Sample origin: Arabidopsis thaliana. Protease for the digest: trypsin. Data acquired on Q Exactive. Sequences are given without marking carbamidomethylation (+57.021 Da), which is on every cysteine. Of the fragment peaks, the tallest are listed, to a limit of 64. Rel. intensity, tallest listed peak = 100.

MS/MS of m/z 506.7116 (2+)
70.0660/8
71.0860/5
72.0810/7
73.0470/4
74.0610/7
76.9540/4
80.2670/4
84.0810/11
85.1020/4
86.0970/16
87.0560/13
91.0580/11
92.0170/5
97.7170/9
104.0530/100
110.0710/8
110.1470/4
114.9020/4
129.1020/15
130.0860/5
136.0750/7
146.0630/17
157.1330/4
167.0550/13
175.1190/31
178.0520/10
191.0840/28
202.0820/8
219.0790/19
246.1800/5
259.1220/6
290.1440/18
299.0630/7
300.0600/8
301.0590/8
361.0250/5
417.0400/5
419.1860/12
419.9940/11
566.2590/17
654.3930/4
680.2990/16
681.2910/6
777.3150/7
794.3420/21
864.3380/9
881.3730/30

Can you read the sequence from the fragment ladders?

A neutral mass of 1011.409 Da follows from the precursor at m/z 506.7116 with charge 2+.

y ladder (C-terminus first), start = water + proton (19.018):
y1 175.1190: +156.1012 = R
y2 290.1440: +115.0250 = D
y3 419.1860: +129.0420 = E
y4 566.2590: +147.0730 = F
y5 680.2990: +114.0400 = N
y6 794.3420: +114.0430 = N
y7 881.3730: +87.0310 = S
MH+ minus the last y ion: 131.04 = M

matched_peptide = MSNNFEDR; calculated_mass = 1011.408 Da.

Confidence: 99%
Peak labels: imm(M) = 104.0530, y_1 = 175.1190, y_7 = 881.3730, a_2 = 191.0840, y_6 = 794.3420, b_2 = 219.0790, y_2 = 290.1440, y_4 = 566.2590, y_5 = 680.2990, imm(N) = 87.0560, y_3 = 419.1860, y_7-NH3 = 864.3380, int(SN) = 202.0820, y_6-NH3 = 777.3150